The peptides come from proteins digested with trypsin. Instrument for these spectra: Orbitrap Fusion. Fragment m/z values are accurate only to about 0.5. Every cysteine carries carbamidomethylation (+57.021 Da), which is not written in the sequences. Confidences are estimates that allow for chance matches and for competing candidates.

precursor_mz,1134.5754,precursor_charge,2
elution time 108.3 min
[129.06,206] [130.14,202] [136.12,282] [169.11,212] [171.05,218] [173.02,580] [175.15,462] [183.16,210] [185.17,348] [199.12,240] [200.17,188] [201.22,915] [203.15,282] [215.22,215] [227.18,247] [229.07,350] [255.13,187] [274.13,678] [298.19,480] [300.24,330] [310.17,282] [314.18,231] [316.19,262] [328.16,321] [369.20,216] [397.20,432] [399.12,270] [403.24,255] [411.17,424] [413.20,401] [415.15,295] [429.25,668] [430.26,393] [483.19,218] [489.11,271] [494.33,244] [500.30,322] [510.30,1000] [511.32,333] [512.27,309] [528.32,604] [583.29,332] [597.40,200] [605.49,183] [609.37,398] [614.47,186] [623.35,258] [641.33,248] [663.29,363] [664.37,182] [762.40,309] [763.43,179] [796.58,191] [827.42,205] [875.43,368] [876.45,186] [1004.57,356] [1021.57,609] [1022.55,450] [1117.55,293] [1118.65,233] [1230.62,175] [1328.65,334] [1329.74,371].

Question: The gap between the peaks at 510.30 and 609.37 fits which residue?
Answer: The interval measures 99.07 and matches valine (V), residue mass 99.07.

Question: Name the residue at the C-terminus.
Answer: The residue is lysine (K).

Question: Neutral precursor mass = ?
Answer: Multiplying (m/z − 1.00728) by 2 gives a neutral mass of 2267.136 Da.

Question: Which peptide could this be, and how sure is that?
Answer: TVIDVIADIGSYPEWVAEYK
Confidence in the match: 99%

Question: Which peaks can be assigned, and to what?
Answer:
129.06: y1-H2O
136.12: immonium Y
173.02: a2
183.16: b2-H2O
201.22: b2
310.17: y2
314.18: b3
411.17: b4-H2O
429.25: b4
500.30: a5
510.30: y4
511.32: y4 M+1
528.32: b5
609.37: y5
623.35: b6-H2O
641.33: b6
827.42: b8
1021.57: y8
1022.55: y8 M+1
1328.65: y11

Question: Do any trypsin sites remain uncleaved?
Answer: Missed cleavages: none.

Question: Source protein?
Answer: Cyclase/dehydrase (MSMEG_4251, A0R040), residues 17 to 36.

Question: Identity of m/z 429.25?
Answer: That peak, m/z 429.25, is b4: the first 4 residues (TVID), charge 1+.